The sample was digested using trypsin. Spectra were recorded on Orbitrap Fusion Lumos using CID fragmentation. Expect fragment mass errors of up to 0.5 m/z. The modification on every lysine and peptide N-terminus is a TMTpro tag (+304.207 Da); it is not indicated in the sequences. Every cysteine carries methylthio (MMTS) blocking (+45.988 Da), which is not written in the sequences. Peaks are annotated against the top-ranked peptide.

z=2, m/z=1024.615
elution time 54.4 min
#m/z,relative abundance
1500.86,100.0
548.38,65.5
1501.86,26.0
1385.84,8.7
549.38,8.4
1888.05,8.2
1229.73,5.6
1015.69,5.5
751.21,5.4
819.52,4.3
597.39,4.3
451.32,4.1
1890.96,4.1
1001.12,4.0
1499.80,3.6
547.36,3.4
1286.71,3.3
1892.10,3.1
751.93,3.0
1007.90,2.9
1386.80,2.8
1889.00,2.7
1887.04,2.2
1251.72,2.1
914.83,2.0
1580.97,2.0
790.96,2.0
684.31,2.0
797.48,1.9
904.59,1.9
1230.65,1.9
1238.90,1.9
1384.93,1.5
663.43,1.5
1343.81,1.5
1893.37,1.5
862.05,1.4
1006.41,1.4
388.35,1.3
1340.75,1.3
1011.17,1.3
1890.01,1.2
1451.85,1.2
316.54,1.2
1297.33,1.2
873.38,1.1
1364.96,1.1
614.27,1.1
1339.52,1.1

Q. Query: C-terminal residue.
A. K, that is, lysine.

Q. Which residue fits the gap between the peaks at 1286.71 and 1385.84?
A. The match is valine (V): gap 99.13, residue mass 99.07.

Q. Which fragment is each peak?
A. y1 (451.32) | y2 (548.38) | y3 (663.43) | y5 (819.52) | y6 (1251.72) | b2 (597.39) | b3 (684.31) | b4 (797.48) | b5 (1229.73) | b6 (1286.71) | b7 (1385.84) | b8 (1500.86) | precursor-H2O++ (1015.69) | y2 13C (549.38) | b5 13C (1230.65) | b7 13C (1386.80) | b8 13C (1501.86)

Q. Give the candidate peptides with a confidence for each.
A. YESLKGVDPK, 99%

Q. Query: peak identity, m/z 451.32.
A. Peak at m/z 451.32, assigned y1: the last residue (K), charge 1+.

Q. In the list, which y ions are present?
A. y1, y2, y3, y5 and y6.

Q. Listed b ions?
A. b2, b3, b4, b5, b6, b7 and b8.

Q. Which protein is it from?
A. Large ribosomal subunit protein eL29 (RPL29, P47914), residues 29 to 38.